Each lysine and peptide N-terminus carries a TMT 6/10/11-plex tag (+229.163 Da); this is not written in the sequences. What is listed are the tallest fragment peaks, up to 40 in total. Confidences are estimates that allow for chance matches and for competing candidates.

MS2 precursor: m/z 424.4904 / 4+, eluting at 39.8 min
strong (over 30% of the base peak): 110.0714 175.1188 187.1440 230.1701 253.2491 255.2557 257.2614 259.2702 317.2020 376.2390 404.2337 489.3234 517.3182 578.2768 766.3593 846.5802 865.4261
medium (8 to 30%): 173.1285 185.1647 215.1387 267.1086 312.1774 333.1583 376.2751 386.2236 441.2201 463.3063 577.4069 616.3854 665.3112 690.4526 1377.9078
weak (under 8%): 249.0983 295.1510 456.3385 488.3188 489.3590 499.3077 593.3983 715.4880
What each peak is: [(110.0714, "immonium H"), (175.1188, "y1"), (187.1440, "internal TI-CO"), (215.1387, "internal TI"), (230.1701, "intact tag"), (249.0983, "internal HE-H2O"), (267.1086, "internal HE"), (295.1510, "y2-NH3"), (312.1774, "y2"), (317.2020, "b1"), (333.1583, "y5 2+"), (376.2390, "a2"), (386.2236, "b2-H2O"), (404.2337, "b2"), (441.2201, "y3"), (489.3234, "a3"), (499.3077, "b3-H2O"), (517.3182, "b3"), (578.2768, "y4"), (616.3854, "b4"), (665.3112, "y5"), (766.3593, "y6"), (865.4261, "y7")]
Candidate: SSLVTIVTSHEHR
Reliability: firm
Mods: only the fixed ones
Chemical formula: C70[13C]4H124N21[15N]O23
Share of listed intensity explained: 73%
Cleavages seen: 11 of 12
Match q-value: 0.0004
Protein match: Protein LURP-one-related 15 (KIW84_060722, A0A9D5A5K7)
Protein positions: 54-66
Observed mass: 1693.932 Da

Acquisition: Species of origin: Lathyrus oleraceus subsp. oleraceus. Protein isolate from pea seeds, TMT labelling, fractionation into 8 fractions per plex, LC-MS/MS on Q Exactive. The digesting enzyme was trypsin. Acquired on Q Exactive.